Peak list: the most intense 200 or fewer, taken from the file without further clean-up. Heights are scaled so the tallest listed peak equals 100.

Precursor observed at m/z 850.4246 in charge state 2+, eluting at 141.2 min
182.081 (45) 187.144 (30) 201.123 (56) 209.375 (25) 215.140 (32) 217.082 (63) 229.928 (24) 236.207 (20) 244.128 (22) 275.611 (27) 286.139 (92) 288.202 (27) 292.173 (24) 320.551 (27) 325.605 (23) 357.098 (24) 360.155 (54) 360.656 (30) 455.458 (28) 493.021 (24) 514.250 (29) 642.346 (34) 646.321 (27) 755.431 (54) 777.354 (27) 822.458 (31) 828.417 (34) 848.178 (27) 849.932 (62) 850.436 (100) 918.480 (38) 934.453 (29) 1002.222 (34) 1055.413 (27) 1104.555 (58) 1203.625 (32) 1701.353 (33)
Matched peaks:
y1: 182.081
b3: 286.139
b5: 514.250
b6: 642.346
b7: 755.431
b10: 1104.555
b11: 1203.625
First choice: VADIDKIYGEVVTDY [almost certain]
PTMs: none
Error: -0.3 ppm
Intensity explained: 25%
Bonds covered: 7 of 14
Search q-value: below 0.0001
Residues whose order the peaks leave open: V1-D3, I4-D5, Y8-E10, V12-D14

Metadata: The origin of the sample is Chlorobaculum tepidum TLS. Sample conditions: material: whole cell lysate; time: 20 hours post incubation. Cleavage enzyme: trypsin. Peptide fragmentation: HCD.